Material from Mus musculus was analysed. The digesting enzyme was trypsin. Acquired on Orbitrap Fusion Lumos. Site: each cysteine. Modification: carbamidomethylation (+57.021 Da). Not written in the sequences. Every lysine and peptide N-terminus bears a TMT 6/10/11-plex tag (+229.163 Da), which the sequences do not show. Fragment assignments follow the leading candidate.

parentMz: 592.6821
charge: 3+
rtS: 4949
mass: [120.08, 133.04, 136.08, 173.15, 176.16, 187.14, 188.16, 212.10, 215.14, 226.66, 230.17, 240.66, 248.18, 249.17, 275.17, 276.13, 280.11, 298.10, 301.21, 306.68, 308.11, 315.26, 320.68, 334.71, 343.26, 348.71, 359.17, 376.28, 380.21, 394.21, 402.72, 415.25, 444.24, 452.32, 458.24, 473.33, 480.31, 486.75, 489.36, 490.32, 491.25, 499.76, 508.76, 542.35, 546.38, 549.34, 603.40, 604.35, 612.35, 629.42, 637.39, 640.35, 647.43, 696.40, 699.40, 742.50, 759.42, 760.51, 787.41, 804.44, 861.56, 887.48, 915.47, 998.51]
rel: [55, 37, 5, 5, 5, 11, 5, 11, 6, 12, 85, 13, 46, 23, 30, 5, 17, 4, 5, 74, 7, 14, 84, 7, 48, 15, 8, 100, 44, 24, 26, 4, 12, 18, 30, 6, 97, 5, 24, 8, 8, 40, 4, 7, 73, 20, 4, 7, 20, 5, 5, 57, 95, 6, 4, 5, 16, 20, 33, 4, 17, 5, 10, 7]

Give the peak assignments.
120.08  imm F
133.04  imm C(cam)
187.14  internal TL-CO
215.14  internal TL
230.17  cleaved tag
240.66  b2 2+
276.13  internal FQ
280.11  internal CF-CO
298.10  internal HC
308.11  internal CF
315.26  a1
320.68  b3 2+
343.26  b1
376.28  y1
394.21  b4 2+
452.32  a2
458.24  b5 2+
480.31  b2
489.36  y2
499.76  b6-H2O 2+
508.76  b6 2+
546.38  y3
612.35  a3
629.42  y4-H2O
640.35  b3
647.43  y4
742.50  y5-H2O
759.42  a4
760.51  y5
787.41  b4
861.56  y6
887.48  a5
915.47  b5
998.51  b6-H2O

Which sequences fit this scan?
LHCFQTLTGIK [confident, 99%]

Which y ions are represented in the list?
y1, y2, y3, y4, y5 and y6.

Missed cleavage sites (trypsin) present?
Zero.

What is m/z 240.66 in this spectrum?
m/z: 240.66 | Ion: b2 2+ | Description: the first 2 residues (LH), charge 2+